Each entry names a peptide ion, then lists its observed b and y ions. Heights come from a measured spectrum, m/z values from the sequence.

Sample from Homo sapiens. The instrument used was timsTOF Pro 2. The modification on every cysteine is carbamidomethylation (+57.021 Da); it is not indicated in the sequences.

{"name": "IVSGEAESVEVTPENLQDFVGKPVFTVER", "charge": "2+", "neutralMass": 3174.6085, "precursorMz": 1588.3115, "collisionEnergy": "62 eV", "mz": [557.293,750.414,773.368,872.436,1278.720], "y": [95.6,77.8,88.9,100.0,28.9], "label": ["b6","y6","b8","b9","y11"]}

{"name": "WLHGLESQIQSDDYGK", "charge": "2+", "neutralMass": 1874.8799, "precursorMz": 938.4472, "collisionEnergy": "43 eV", "mz": [367.198,437.230,494.251,607.335,684.284,736.378,812.342,925.426,951.468,1053.485,1140.517,1192.611,1269.559,1439.665], "y": [61.3,71.2,63.1,62.2,90.1,58.5,59.5,36.9,55.9,62.2,100.0,54.9,53.2,71.2], "label": ["y3","b3","b4","b5","y6","b6","y7","y8","b8","y9","y10","b10","y11","y13"]}

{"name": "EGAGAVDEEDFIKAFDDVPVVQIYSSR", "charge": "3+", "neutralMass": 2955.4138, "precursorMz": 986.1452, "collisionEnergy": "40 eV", "mz": [377.198,386.167,485.235,524.793,574.327,600.262,689.354,716.833,753.389,847.881,852.457,858.348,951.526,954.929,1048.579,1102.523,1114.565,1147.647,1262.674,1286.134,1321.653,1350.164,1432.659], "y": [40.9,77.3,42.8,73.6,54.7,47.8,100.0,61.6,35.8,40.3,46.5,42.8,32.1,63.5,45.3,28.3,48.4,31.4,25.8,39.0,73.6,66.0,23.9], "label": ["y6^2+","b5","b6","y9^2+","y10^2+","b7","y12^2+","b14^2+","y6","b16^2+","y7","b9","y8","b18^2+","y9","b21^2+","y19^2+","y10","y11","y22^2+","y23^2+","y24^2+","b14"]}

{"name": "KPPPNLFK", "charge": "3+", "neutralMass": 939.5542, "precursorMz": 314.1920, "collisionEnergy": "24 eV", "mz": [226.155,294.181,323.208,407.265,521.308,534.303,618.361,715.414], "y": [52.7,100.0,72.1,65.9,56.6,40.3,54.2,37.2], "label": ["b2","y2","b3","y3","y4","b5","y5","y6"]}

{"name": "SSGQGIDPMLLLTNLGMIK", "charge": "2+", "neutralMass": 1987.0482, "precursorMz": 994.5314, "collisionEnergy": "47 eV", "mz": [360.151,391.237,417.173,448.259,530.257,561.343,645.284,675.386,742.337,776.433,873.377,889.518,986.461,1002.602,1099.545,1115.686,1212.629,1246.726,1343.779,1458.806,1628.911], "y": [40.0,23.4,34.5,30.2,43.4,43.4,79.6,19.6,20.8,45.5,41.3,54.9,40.8,100.0,17.4,56.2,15.3,23.4,29.8,16.6,32.8], "label": ["b4","y3","b5","y4","b6","y5","b7","y6","b8","y7","b9","y8","b10","y9","b11","y10","b12","y11","y12","y13","y15"]}

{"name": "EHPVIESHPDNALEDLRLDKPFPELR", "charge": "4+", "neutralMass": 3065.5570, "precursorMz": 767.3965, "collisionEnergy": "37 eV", "mz": [267.109,288.203,364.162,463.230,465.227,514.298,576.314,663.807,692.409,705.357,720.349,749.922,758.420,792.389,814.444,842.384,870.986,886.515,929.448,963.526,1001.541,1021.039,1069.566,1114.625,1181.611,1246.132], "y": [42.6,10.8,17.6,10.8,52.8,51.1,22.7,100.0,73.3,36.4,41.5,55.7,66.5,27.8,55.7,60.8,27.8,77.8,35.8,50.0,29.0,48.9,39.2,32.4,40.3,23.3], "label": ["b2","y2","b3","b4","b8^2+","y4","b5","b12^2+","y11^2+","b6","b13^2+","y12^2+","y6","b7","y13^2+","b15^2+","y14^2+","y7","b8","y16^2+","y8","y17^2+","y18^2+","y9","y20^2+","y21^2+"]}

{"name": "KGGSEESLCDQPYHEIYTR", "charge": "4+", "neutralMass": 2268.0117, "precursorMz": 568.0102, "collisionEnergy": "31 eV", "mz": [409.711,439.230,459.220,491.243,539.769,552.314,588.262,596.251,661.312,675.294,681.357,726.309,741.328,788.378,797.870,818.416,981.479,1078.532], "y": [100.0,45.6,18.8,39.8,64.4,47.1,31.9,18.3,46.6,44.0,33.5,54.4,48.2,83.8,41.4,25.1,4.7,16.2], "label": ["y6^2+","y3","b5","y7^2+","y8^2+","y4","b6","b11^2+","y10^2+","b7","y5","b13^2+","y11^2+","b8","y12^2+","y6","y7","y8"]}

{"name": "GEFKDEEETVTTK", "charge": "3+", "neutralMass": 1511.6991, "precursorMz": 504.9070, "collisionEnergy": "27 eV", "mz": [349.208,448.277,462.235,549.324,577.262,590.291,663.825,678.367,706.304,807.409,835.347,936.452,964.389,1051.479,1065.437], "y": [65.6,53.6,22.9,25.7,41.5,100.0,50.8,35.0,49.2,84.7,22.4,42.6,53.0,47.0,19.1], "label": ["y3","y4","b4","y5","b5","y10^2+","y11^2+","y6","b6","y7","b7","y8","b8","y9","b9"]}

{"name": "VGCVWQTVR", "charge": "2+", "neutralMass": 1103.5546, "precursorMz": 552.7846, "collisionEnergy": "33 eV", "mz": [274.187,317.128,416.196,503.294,689.373,788.441,831.382,948.472,1005.493], "y": [100.0,57.8,41.0,96.9,68.9,55.9,57.1,25.5,50.3], "label": ["y2","b3","b4","y4","y5","y6","b7","y7","y8"]}